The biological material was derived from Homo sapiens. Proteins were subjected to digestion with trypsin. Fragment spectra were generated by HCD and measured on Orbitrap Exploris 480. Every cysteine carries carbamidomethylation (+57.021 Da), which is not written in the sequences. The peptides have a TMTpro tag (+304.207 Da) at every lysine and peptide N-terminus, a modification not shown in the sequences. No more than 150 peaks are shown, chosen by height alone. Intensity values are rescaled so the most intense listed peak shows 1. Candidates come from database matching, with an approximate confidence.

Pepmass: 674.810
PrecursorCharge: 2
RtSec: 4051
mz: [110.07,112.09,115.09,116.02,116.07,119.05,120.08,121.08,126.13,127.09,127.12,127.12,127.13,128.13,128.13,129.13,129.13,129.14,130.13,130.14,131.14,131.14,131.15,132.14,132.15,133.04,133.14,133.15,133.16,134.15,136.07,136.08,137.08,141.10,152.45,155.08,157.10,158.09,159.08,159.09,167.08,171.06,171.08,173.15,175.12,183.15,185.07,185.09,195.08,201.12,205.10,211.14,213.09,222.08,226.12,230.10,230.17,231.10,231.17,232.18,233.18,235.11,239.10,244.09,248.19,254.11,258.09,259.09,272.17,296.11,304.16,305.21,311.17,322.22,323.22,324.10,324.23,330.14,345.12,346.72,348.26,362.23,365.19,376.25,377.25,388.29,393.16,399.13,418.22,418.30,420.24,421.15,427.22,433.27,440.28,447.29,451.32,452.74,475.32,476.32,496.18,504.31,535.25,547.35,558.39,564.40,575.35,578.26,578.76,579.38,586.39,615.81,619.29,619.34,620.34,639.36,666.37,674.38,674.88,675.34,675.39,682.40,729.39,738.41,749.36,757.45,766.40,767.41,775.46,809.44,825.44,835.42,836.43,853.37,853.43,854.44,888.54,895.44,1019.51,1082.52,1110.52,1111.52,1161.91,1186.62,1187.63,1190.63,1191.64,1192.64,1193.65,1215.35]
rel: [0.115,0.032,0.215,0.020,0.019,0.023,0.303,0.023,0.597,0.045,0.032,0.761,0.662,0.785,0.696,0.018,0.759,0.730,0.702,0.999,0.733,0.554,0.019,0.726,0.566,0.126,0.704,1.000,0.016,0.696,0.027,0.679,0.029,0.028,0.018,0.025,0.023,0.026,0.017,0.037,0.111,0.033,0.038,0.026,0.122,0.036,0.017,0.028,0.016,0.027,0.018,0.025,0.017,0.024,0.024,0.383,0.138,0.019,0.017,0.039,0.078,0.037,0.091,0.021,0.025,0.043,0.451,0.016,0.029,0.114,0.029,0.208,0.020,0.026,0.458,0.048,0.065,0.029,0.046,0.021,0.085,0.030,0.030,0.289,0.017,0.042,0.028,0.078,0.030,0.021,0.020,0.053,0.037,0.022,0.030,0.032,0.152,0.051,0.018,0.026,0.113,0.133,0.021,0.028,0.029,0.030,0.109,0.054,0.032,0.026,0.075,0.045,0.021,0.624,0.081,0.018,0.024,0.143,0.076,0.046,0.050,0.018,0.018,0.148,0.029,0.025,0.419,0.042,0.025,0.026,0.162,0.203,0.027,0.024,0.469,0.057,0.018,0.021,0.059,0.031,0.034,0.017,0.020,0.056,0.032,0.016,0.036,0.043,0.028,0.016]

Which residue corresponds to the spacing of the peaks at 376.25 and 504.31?
Observed difference: 128.06. Matching residue: glutamine (Q). Residue mass: 128.06.

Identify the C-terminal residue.
It is glycine (G).

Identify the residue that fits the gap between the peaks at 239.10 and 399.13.
The two peaks differ by 160.03; this matches cysteine (C) with carbamidomethylation, residue mass 160.03.

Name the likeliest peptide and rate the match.
AQDFSPCYG (99%)

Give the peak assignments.
* 120.08 = imm(F)
* 121.08 = imm(F) iso1
* 126.13 = reporter ion
* 127.12 = reporter ion
* 127.12 = reporter ion
* 127.13 = reporter ion
* 128.13 = reporter ion
* 128.13 = reporter ion
* 129.13 = reporter ion
* 129.13 = reporter ion
* 129.14 = reporter ion
* 130.13 = reporter ion
* 130.14 = reporter ion
* 131.14 = reporter ion
* 131.14 = reporter ion
* 131.15 = reporter ion
* 132.14 = reporter ion
* 132.15 = reporter ion
* 133.04 = imm(C(cam))
* 133.14 = reporter ion
* 133.15 = reporter ion
* 133.16 = reporter ion
* 134.15 = reporter ion
* 136.08 = imm(Y)
* 137.08 = imm(Y) iso1
* 157.10 = internal SP-CO
* 167.08 = internal SP-H2O
* 185.09 = internal SP
* 230.10 = internal PC-CO
* 231.10 = internal PC-CO iso1
* 235.11 = internal FS
* 239.10 = y2
* 244.09 = internal QD
* 258.09 = internal PC
* 259.09 = internal PC iso1
* 296.11 = internal CY-CO
* 305.21 = tag ion
* 324.10 = internal CY
* 345.12 = internal SPC
* 348.26 = a1
* 376.25 = b1
* 377.25 = b1 iso1
* 399.13 = y3
* 421.15 = internal PCY
* 476.32 = a2
* 496.18 = y4
* 504.31 = b2
* 619.34 = b3
* 620.34 = b3 iso1
* 738.41 = a4
* 766.40 = b4
* 767.41 = b4 iso1
* 825.44 = a5
* 835.42 = b5-H2O
* 836.43 = b5-H2O iso1
* 853.43 = b5
* 854.44 = b5 iso1
* 1082.52 = a7
* 1110.52 = b7
* 1111.52 = b7 iso1

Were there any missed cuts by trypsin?
No missed sites.

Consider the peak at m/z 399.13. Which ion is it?
The ion observed at m/z 399.13 is y3. It represents the last 3 residues (CYG), charge 1+.

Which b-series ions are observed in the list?
b1, b2, b3, b4, b5 and b7.

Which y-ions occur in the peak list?
y2, y3 and y4.